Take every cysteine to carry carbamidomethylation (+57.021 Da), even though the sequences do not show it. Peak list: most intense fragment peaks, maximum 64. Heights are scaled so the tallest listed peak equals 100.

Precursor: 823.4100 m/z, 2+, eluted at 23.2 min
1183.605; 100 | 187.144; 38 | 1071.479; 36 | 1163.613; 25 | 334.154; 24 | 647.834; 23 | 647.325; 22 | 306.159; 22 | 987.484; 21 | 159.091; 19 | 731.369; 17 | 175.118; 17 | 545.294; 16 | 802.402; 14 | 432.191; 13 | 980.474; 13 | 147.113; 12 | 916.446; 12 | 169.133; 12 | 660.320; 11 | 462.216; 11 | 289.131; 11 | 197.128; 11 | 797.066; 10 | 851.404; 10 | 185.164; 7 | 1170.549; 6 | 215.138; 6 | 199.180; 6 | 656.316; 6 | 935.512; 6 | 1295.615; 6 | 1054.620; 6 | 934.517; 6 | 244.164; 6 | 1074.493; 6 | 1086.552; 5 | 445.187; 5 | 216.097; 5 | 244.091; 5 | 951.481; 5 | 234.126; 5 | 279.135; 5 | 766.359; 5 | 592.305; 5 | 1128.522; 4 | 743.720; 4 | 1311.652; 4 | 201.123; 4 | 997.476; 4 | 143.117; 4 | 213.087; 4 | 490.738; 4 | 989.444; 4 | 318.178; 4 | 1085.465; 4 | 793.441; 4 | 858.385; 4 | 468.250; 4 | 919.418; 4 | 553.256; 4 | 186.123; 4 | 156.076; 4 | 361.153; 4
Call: WFQPVANAADAEAVR selected as M+1
Estimated probability: 0.90
Theoretical neutral mass: 1643.8056 Da
Intensity explained: 45%
Taxon: Homo sapiens
Order not shown by the fragments: W1-F2, A9-V14
Peaks accounted for:
175.118 y1
731.369 y7
802.402 y8
916.446 y9
987.484 y10
1086.552 y11
1183.605 y12
592.305 y12^2
1311.652 y13
334.154 b2
462.216 b3
647.325 y13-18^2
445.187 b3-17
306.159 a2
169.133 internal PV-28
197.128 internal PV
159.091 immonium W

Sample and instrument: Source organism: Homo sapiens. Recorded for this sample: strain: HEK293T; material: virus-like particles; genotype: GAG-A20 (TNFAIP3) bait; treatment: TNF stimulation. Proteins were proteolysed with trypsin. The experiment used HCD for fragmentation.